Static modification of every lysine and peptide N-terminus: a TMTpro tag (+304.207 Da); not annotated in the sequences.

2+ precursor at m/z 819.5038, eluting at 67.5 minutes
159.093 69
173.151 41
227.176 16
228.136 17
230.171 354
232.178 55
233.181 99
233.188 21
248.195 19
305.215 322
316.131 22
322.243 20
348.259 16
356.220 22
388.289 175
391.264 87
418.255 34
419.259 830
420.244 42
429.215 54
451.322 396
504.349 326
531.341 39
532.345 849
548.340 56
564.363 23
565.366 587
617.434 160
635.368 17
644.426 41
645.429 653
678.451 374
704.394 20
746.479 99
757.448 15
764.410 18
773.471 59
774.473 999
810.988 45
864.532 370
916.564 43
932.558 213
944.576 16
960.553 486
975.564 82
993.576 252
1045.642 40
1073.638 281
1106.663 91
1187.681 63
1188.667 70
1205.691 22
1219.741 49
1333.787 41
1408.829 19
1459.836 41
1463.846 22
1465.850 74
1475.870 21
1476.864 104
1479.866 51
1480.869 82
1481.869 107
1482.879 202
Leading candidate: NLIEWLNK
ID confidence: very strong
Alternatives: none
Modifications: only the fixed ones
Chemical formula: C64[13C]14H126N14[15N]4O19
Theoretical neutral mass: 1636.9798 Da
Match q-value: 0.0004
Source protein: Carboxymethylenebutenolidase homolog (Cmbl, Q8R1G2)
Position in protein: 236-243
Species: Mus musculus
Precursor neutral mass: 1636.993 Da
Residues whose order the peaks leave open: none
Assigned peaks: [(159.093, "imm(W)"), (227.176, "int(LI)"), (228.136, "int(LN)"), (305.215, "cleaved tag"), (316.131, "int(EW)"), (356.220, "int(LIE)"), (391.264, "a1"), (419.259, "b1"), (429.215, "int(IEW)"), (451.322, "y1"), (504.349, "a2"), (532.345, "b2"), (548.340, "y2-17"), (565.366, "y2"), (617.434, "a3"), (645.429, "b3"), (678.451, "y3"), (746.479, "a4"), (757.448, "b4-17"), (774.473, "b4"), (810.988, "precursor-17(2+)"), (864.532, "y4"), (932.558, "a5"), (960.553, "b5"), (975.564, "y5-18"), (993.576, "y5"), (1045.642, "a6"), (1073.638, "b6"), (1106.663, "y6"), (1187.681, "b7"), (1219.741, "y7")]

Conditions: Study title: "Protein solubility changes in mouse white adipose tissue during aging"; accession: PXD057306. The sample comes from Mus musculus. The sample: run type: fraction series; material: white adipose tissue; fraction: basic pH reverse phase fraction 12. Enzyme used for proteolysis: trypsin. Data were collected with HCD fragmentation on Q Exactive HF.